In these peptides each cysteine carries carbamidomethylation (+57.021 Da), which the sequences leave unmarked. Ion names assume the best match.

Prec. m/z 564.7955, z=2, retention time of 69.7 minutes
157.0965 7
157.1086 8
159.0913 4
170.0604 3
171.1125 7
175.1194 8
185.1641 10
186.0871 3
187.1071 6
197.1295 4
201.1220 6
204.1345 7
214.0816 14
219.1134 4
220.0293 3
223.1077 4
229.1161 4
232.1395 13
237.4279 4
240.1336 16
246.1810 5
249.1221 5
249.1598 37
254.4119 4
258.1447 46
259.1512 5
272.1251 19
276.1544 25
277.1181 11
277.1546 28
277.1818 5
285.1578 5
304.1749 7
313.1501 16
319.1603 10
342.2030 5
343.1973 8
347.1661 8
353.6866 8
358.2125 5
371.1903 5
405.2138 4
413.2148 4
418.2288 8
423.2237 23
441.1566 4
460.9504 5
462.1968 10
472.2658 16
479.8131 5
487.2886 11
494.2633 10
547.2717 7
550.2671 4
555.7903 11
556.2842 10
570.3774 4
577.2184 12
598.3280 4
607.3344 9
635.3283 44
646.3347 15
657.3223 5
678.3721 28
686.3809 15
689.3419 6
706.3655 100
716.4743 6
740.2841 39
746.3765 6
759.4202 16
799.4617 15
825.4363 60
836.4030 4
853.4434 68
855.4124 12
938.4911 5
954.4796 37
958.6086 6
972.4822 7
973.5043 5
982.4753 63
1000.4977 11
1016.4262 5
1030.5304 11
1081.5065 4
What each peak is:
276.1544 → y2 +EK
423.2237 → y3 +F
494.2633 → y4 +A
657.3223 → y5 +Y
413.2148 → y7++ +PA
972.4822 → y8 +F
304.1749 → b2 +RF
472.2658 → b4 +PA
635.3283 → b5 +Y
706.3655 → b6 +A
353.6866 → b6++
982.4753 → b8 +FE
258.1447 → y2-H2O
405.2138 → y3-H2O
954.4796 → y8-H2O
689.3419 → b6-NH3
836.4030 → b7-NH3
607.3344 → a5
678.3721 → a6
555.7903 → p-H2O++
556.2842 → p-NH3++
219.1134 → int. AF
249.1221 → int. FE-CO
277.1181 → int. FE
550.2671 → int. PAYAF
Potential peptides:
* RFPAYAFEK | 99%
Modifications: none | Precursor mass error: +0.1 ppm | Share of listed intensity explained: 42% | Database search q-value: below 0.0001 | Protein: sulfiredoxin (aq_324, O66661) | Residues: 156-164 | Protein's organism: Aquifex aeolicus | Residues the ladder does not order: P3-A4

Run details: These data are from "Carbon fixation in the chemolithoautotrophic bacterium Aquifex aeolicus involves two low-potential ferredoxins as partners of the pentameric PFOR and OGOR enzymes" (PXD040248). The sample under study is from Aquifex aeolicus. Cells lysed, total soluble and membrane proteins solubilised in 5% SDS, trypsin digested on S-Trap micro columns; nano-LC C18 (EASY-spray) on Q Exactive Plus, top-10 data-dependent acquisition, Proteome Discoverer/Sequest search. Conditions of this sample: strain: VF5; material: cells; medium: SME mineral medium with thiosulfate under H2/CO2; time: late exponential phase; extract: total protein extract (5% SDS), S-Trap digestion. Digestion protease: trypsin. Fragmentation technique: HCD.